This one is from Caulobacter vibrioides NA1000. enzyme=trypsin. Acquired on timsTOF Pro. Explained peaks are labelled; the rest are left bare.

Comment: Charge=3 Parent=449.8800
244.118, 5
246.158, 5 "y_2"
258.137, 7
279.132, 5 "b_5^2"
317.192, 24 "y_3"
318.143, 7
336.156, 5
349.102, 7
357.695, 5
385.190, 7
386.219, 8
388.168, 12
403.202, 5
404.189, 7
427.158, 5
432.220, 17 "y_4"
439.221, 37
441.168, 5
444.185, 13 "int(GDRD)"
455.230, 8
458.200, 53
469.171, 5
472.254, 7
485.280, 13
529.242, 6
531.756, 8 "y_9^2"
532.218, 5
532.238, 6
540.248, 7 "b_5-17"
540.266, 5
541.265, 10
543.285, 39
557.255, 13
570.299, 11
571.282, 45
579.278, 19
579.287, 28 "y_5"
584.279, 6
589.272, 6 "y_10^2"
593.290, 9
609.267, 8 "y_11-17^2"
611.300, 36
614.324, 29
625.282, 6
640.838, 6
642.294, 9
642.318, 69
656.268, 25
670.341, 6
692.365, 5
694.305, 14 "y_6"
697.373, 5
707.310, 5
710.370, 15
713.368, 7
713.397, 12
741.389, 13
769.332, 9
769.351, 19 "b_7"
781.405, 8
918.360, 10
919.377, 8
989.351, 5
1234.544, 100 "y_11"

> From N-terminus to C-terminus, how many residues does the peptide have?
Residues: 12.

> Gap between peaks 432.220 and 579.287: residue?
The residue matching the gap of 147.067 is phenylalanine (F), residue mass 147.068.

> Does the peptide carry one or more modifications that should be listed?
No.

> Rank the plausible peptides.
LGDRDPDFDAAR 0.99

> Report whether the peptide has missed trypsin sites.
The chain stayed uncut after R4, which makes 1.

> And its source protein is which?
Cell wall hydrolase family protein (CCNA_02965, A0A0H3CB37), residues 98 to 109.

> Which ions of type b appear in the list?
b5 and b7.

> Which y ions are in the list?
y2, y3, y4, y5, y6, y9, y10 and y11.